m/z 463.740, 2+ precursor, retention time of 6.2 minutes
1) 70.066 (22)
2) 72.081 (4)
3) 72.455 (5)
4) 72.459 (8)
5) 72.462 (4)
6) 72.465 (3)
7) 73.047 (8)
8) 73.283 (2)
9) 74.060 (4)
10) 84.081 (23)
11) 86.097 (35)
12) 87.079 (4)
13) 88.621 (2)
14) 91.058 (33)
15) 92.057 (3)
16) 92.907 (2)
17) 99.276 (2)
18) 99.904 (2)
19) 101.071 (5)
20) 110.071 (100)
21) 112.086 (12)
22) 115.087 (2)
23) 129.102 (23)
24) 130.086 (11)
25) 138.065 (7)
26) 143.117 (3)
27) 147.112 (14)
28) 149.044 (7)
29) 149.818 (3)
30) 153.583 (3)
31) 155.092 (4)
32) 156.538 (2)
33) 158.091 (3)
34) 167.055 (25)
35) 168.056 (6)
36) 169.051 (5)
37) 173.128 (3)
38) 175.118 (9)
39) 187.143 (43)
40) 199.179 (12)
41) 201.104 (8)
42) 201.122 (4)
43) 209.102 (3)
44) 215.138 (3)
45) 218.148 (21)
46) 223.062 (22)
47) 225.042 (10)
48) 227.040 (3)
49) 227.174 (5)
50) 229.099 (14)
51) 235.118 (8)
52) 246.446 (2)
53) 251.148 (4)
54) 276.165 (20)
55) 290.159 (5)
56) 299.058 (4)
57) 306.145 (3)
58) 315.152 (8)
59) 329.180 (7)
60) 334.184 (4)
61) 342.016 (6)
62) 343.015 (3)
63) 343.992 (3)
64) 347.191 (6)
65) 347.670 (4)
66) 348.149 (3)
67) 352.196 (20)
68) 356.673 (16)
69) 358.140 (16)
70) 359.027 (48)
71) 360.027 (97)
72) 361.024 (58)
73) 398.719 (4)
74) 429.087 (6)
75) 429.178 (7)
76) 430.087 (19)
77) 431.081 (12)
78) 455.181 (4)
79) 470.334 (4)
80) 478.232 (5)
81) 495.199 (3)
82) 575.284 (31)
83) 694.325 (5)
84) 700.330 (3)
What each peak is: 70.066 = immonium P, 74.060 = a1+, 84.081 = immonium K-NH3, 86.097 = immonium L/I, 110.071 = immonium H, 129.102 = y1-H2O+, 130.086 = y1-NH3+, 147.112 = y1+, 187.143 = a2+, 201.122 = y2-NH3+, 215.138 = b2+, 218.148 = y2+, 329.180 = y3-H2O+, 334.184 = b3-H2O+, 347.191 = y3+, 347.670 = y6-H2O++, 352.196 = b3+, 356.673 = y6++, 358.140 = int(PME), 429.178 = int(PMEA), 478.232 = y4+, 495.199 = int(HPME), 575.284 = y5+, 694.325 = y6-H2O+
Proposed peptides:
* TLHPMEAK - 99%
Modifications: none | Elemental formula: C40H67N11O12S | Monoisotopic mass: 925.4691 Da | Backbone bonds with an ion: 6 of 7 | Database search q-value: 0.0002 | Protein match: Tyrosine--tRNA ligase (tyrS, A0A0K2GCB0) | Residues: 277-284 | Taxon: Nitrospira moscoviensis | Measured neutral mass: 925.465 Da | Order not shown by the fragments: T1-L2

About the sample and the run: Source organism: Nitrospira moscoviensis. Conditions of this sample: run type: fraction series; strain: M-1; genome: NZ_CP011801.1; material: cells; medium: NOB mineral salts medium with nitrite; setting: membrane bioreactor, steady state; extract: soluble protein fraction, high pH reversed-phase fractionated; fraction: high pH fraction 2. The sample was digested using trypsin. Instrument: Q Exactive.